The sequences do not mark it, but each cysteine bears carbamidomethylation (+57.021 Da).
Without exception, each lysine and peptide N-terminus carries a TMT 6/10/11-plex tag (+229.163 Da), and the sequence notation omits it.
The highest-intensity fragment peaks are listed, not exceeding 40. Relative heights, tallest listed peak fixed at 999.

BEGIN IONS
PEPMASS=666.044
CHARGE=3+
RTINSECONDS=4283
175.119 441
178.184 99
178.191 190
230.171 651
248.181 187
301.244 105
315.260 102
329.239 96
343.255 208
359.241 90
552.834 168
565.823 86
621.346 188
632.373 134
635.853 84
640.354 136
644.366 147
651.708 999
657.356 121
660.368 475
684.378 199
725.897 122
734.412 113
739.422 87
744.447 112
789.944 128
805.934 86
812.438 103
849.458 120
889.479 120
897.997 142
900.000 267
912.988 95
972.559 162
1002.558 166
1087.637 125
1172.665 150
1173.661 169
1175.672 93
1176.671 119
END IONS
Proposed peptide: LPEDQPPGPAALHVVAR
Confidence in the match: 90%
Other candidates: n/a
PTMs: only the fixed ones
Elemental formula: C87[13C]4H147N24[15N]O25
Calculated monoisotopic mass: 1995.1104 Da
Cleavages seen: 5 of 16
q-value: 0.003
Protein match: Protocadherin-16 (DCHS1, Q96JQ0)
Measured neutral mass: 1995.110 Da
Residues the ladder does not order: P2-D4, P7-A16
Peaks accounted for:
- 175.119: y1
- 230.171: intact tag
- 315.260: a1
- 343.255: b1
- 660.368: prec-17(3+)
- 684.378: b4
- 812.438: b5
- 1087.637: y11
Likely also present: VLNSTVELAR (2+), giving y3 359.241, b5 744.447, y8 889.479, b7 972.559, y9 1002.558

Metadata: The biological source of the sample is Homo sapiens. Peptides were generated by digestion with trypsin. Instrument: Q Exactive; fragmentation: HCD.